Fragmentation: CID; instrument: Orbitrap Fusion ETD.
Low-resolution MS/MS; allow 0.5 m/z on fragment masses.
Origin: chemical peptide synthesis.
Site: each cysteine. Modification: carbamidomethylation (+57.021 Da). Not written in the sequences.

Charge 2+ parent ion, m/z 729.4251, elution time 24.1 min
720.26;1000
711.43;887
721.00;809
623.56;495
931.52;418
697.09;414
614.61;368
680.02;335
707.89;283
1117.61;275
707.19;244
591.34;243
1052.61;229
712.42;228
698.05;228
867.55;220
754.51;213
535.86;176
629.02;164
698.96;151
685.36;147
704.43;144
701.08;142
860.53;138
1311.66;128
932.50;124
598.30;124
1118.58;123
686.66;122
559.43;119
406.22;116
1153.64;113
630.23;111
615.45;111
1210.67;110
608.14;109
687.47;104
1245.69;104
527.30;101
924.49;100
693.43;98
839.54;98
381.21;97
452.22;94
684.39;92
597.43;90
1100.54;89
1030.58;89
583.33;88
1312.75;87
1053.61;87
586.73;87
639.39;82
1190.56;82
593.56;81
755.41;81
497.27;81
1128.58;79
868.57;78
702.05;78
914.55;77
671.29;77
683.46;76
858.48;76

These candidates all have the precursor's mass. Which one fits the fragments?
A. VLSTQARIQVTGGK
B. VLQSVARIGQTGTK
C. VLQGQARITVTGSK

Option: B; peptide: VLQSVARIGQTGTK. b and y ions that find a matching peak: 6 for A, 20 for B and 8 for C.

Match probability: 0.99
Fragment matches:
precursor-H2O++: 720.26
y12++: 623.56
y9: 931.52
y13++: 680.02
y11: 1117.61
y6: 591.34
b10: 1052.61
b8: 867.55
b7: 754.51
y7: 704.43
y8: 860.53
b13: 1311.66
y9 iso1: 932.50
b6: 598.30
y11 iso1: 1118.58
y11++: 559.43
y4: 406.22
b11: 1153.64
b12: 1210.67
y12: 1245.69
b5: 527.30
b9: 924.49
a8: 839.54
y10: 1030.58
b13 iso1: 1312.75
b10 iso1: 1053.61
b7 iso1: 755.41
b8 iso1: 868.57
y9-NH3: 914.55